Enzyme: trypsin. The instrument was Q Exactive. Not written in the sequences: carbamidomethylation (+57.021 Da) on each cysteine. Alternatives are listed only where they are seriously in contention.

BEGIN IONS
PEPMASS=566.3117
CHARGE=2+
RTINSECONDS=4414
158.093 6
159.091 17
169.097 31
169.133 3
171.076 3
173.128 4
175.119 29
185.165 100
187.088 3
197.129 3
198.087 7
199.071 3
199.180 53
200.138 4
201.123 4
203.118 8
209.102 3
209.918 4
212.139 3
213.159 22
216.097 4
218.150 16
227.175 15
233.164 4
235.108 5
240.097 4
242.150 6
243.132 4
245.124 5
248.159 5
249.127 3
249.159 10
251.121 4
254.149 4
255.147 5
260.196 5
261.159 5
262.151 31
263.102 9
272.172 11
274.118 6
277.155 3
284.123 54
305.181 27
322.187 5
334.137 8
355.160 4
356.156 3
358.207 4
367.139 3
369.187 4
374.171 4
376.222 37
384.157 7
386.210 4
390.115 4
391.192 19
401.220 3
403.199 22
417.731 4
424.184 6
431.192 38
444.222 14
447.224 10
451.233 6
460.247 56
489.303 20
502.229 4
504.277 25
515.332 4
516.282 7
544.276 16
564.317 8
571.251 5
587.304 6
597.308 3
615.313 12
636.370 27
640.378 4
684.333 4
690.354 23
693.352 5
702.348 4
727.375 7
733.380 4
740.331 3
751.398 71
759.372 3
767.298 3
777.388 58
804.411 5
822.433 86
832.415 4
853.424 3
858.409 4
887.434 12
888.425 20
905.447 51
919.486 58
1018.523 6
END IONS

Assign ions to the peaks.
158.09 (y1-NH3), 159.09 (imm. W), 175.12 (y1), 199.18 (a2), 227.18 (b2), 245.12 (y2-NH3), 262.15 (y2), 391.19 (y3), 444.22 (y7-H2O++), 504.28 (y4), 690.35 (y5), 759.37 (y6-H2O), 777.39 (y6), 887.43 (y7-H2O), 888.43 (y7-NH3), 905.45 (y7), 1018.52 (y8)

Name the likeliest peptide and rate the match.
{"LLQSWLESR": "near certain"}

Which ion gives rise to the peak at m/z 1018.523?
You are looking at y8 at m/z 1018.523, which corresponds to the last 8 residues (LQSWLESR), charge 1+.

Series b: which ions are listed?
b2.